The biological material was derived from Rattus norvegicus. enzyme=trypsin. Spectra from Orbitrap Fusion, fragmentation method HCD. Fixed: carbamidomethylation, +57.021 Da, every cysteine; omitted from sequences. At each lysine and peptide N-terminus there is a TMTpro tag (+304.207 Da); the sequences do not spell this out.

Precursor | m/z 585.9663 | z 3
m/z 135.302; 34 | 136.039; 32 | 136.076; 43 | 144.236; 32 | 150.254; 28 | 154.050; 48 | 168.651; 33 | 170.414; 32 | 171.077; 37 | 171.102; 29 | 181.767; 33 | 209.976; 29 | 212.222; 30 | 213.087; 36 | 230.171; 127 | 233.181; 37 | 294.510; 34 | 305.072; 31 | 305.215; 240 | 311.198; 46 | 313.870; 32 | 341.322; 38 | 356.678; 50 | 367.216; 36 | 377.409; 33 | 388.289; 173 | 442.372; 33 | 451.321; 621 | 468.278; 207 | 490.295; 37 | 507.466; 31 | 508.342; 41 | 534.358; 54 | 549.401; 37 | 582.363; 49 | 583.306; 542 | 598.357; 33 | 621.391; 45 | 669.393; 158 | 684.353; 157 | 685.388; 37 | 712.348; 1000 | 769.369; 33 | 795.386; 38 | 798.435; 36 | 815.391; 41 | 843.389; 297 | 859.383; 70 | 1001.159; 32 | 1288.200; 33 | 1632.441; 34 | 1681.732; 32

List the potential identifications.
YDEM(ox)VESMK (prob. 0.99)

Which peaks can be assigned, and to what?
{"imm Y": 136.076, "cleaved tag": 305.215, "y1": 451.321, "b1": 468.278, "y2": 582.363, "b2": 583.306, "y3": 669.393, "a3": 684.353, "b3": 712.348, "b4-CH4SO": 795.386, "y4": 798.435, "b4": 859.383}

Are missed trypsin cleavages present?
Zero missed sites.

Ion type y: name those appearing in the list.
y1, y2, y3 and y4.

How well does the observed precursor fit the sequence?
Taking 585.9645 as the calculated m/z, the error equals +3.1 ppm.